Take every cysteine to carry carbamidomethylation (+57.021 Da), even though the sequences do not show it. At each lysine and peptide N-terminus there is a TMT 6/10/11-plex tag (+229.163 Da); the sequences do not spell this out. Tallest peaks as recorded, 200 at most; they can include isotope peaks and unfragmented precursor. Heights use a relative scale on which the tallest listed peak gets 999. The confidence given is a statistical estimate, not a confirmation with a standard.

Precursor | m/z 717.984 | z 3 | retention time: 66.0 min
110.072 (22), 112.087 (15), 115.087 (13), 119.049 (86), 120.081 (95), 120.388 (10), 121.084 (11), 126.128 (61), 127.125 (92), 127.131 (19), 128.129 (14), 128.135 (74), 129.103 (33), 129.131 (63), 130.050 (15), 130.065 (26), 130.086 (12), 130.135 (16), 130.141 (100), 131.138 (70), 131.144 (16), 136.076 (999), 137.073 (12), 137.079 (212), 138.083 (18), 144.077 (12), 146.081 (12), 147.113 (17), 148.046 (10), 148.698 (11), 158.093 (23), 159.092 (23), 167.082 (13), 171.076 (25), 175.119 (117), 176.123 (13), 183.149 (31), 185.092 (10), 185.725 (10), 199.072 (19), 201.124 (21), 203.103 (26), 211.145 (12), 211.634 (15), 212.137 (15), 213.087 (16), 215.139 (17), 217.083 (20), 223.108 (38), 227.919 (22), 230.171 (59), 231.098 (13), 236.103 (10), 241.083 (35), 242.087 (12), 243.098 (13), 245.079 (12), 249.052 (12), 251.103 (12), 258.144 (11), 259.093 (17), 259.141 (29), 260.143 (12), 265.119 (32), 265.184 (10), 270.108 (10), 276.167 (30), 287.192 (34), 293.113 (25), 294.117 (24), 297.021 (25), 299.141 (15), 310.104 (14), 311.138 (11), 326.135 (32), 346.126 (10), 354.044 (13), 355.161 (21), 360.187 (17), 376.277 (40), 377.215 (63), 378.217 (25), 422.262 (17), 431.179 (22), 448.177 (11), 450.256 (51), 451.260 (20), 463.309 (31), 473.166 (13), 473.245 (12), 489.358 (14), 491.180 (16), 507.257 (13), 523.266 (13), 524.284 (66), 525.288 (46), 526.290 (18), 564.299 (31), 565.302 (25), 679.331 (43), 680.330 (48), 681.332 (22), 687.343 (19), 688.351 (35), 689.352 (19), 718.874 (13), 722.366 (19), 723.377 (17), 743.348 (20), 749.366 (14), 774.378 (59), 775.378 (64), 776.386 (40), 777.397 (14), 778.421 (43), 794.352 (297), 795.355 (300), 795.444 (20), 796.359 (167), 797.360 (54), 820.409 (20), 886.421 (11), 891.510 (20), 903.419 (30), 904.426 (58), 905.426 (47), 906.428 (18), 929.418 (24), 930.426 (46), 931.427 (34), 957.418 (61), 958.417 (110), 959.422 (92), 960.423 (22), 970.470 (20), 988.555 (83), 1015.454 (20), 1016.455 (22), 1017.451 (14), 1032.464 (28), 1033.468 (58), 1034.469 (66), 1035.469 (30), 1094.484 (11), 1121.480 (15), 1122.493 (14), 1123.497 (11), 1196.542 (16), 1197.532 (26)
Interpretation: GYNDDYYEESYFTTR
Confidence in the match: 0.99
Next best: -
Modified residues: only the fixed ones
Formula: C94[13C]4H131N20[15N]O34
Calculated monoisotopic mass: 2150.9272 Da
Intensity explained: 64%
Cleavages seen: 14 of 14
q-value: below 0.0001
From protein: Emerin (EMD, P50402)
Location: 89-103
Taxon: Homo sapiens
Measured neutral mass: 2150.930 Da
Residues whose order the peaks leave open: none
Marked peaks: 136.076 immonium Y; 795.355 b5 isotope; 794.352 b5; 137.079 immonium Y isotope; 796.359 b5 2nd isotope; 175.119 y1; 130.141 reporter; 120.081 immonium F; 127.125 reporter; 128.135 reporter; 131.138 reporter; 524.284 y4; 129.131 reporter; 377.215 y3; 957.418 b6; 126.128 reporter; 774.378 y6; 230.171 cleaved tag; 797.360 b5 3rd isotope; 450.256 b2; 525.288 y4 isotope; 679.331 b4; 223.108 internal SY-CO; 241.083 internal EE-H2O; 287.192 b1; 265.119 internal YE-CO; 564.299 b3; 276.167 y2; 903.419 y7; 259.141 y2-NH3; 1032.464 y8; 203.103 internal TT; 293.113 internal YE; 378.217 y3 isotope; 929.418 a6; 158.093 y1-NH3; 451.260 b2 isotope; 217.083 internal ES; 687.343 y5; 127.131 reporter; 199.072 internal ES-H2O; 138.083 immonium Y 2nd isotope; 526.290 y4 2nd isotope; 360.187 y3-NH3; 259.093 internal EE; 422.262 a2; 131.144 reporter; 130.135 reporter; 112.087 immonium R-NH3; 128.129 reporter; 507.257 y4-NH3; 231.098 internal EE-CO; 176.123 y1 isotope; 251.103 internal SY; 242.087 internal EE-H2O isotope; 260.143 y2-NH3 isotope; 311.138 internal YF; 121.084 immonium F isotope; 185.092 internal TT-H2O; 346.126 internal EES

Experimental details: Taxonomy: Homo sapiens. Sample conditions: strain: HEK293; material: cell lysate; treatment: anti-myc co-immunoprecipitation (PMP22 bait); extract: anti-myc immunoprecipitate; method: TMT 6-plex, MudPIT LC-MS/MS. Peptides were produced with trypsin as the protease. Tandem mass spectra were obtained by HCD.